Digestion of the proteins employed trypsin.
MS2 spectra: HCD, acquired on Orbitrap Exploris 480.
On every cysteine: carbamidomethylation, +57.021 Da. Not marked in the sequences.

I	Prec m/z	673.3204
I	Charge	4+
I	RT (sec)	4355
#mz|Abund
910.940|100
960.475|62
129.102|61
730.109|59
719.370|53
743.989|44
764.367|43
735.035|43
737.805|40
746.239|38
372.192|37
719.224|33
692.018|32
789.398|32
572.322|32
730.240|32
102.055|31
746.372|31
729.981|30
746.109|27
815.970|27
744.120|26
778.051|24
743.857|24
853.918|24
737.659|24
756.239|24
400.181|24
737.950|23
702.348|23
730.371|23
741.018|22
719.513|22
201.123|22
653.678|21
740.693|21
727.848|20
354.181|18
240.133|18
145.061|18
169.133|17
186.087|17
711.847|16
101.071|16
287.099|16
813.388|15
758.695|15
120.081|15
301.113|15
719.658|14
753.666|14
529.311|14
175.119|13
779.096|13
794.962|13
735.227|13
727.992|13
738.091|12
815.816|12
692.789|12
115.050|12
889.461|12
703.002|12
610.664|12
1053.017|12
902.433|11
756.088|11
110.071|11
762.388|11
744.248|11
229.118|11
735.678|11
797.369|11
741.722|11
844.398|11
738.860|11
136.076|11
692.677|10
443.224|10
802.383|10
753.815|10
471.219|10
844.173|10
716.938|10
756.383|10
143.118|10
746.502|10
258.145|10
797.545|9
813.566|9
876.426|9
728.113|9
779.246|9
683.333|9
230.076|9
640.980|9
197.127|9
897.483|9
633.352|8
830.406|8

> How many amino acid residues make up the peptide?
25 residues in total.

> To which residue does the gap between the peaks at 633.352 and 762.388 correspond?
Observed difference: 129.036. Matching residue: glutamate (E). Residue mass: 129.043.

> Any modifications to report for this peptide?
Yes, the peptide bears deamidation on N3.

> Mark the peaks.
175.119 (y1 +R), 633.352 (y5), 762.388 (y6 +E), 789.398 (y13++), 853.918 (y14++ +E), 910.940 (y15++ +N), 960.475 (y16++ +V), 683.333 (y17+++ +Q), 1053.017 (y18++ +G), 702.348 (y18+++), 740.693 (y19+++ +D), 764.367 (y20+++ +A), 115.050 (b2 +GG), 230.076 (b3 +N(+0.98)), 287.099 (b4 +G), 400.181 (b5 +I), 471.219 (b6 +A), 902.433 (y15-NH3++), 443.224 (a6), 301.113 (internal DGQ), 101.071 (imm(Q)), 102.055 (imm(E))

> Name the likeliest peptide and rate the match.
GGN(+0.98)GIADGQVNETNLREAMEAVCKR (near certain, 98%)

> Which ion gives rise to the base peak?
m/z 910.940 is assigned as y15++, that is, the last 15 residues (NETNLREAMEAVCKR), charge 2+.

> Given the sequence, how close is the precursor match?
Using the theoretical m/z of 673.3210, one obtains an error of -0.9 ppm.

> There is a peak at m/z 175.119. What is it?
The ion at m/z 175.119 is y1, corresponding to the last residue (R), charge 1+.

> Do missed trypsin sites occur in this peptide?
2 in total, after R16 and K24.